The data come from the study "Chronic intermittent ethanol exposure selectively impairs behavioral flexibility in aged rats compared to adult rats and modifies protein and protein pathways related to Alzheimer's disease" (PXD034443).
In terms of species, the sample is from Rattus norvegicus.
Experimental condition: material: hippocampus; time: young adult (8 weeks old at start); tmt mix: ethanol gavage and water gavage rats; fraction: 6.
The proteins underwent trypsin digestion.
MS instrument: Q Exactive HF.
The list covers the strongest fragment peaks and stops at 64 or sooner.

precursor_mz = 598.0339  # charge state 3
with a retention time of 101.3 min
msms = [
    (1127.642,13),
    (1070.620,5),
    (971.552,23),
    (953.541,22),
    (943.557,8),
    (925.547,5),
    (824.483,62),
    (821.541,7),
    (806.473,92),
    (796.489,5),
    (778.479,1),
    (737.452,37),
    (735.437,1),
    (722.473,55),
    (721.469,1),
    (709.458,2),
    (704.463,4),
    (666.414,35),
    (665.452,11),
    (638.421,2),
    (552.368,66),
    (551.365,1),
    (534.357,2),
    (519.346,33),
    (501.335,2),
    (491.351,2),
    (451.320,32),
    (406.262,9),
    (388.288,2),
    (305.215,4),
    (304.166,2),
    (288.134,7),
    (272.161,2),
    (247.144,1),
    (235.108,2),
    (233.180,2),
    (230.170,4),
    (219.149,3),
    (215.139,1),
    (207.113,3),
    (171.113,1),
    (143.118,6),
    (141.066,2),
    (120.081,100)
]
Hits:
1) (tmtpro)-TIFASFVGITK(tmtpro) | high
PTMs: a TMTpro tag on the N-terminus and a TMTpro tag on K11
Molecular formula: C73[13C]14H140N14[15N]4O21
Precursor error: +0.4 ppm
Explained intensity: 96%
Cleavages seen: 10 of 10
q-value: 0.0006
From protein: Synaptic vesicle glycoprotein 2B (Sv2b, Q63564)
Residues: 643-653
Species: Rattus norvegicus
Precursor neutral mass: 1791.080 Da
Specificity: one end was not made by the enzyme
Order not fixed by the main ion series: none
Fragment ions:
120.081 imm(F)
143.118 GI-CO internal
171.113 GI internal
207.113 SF-CO internal
215.139 IT internal
219.149 FV-CO internal
235.108 SF internal
247.144 FV internal
272.161 GIT internal
304.166 FVG internal
305.215 whole tag
406.262 b1+
451.320 y1+
491.351 a2+
501.335 b2-H2O+
519.346 b2+
534.357 y2-H2O+
552.368 y2+
638.421 a3+
665.452 y3+
666.414 b3+
704.463 y4-H2O+
709.458 a4+
722.473 y4+
737.452 b4+
796.489 a5+
806.473 b5-H2O+
821.541 y5+
824.483 b5+
943.557 a6+
953.541 b6-H2O+
971.552 b6+
1070.620 b7+
1127.642 b8+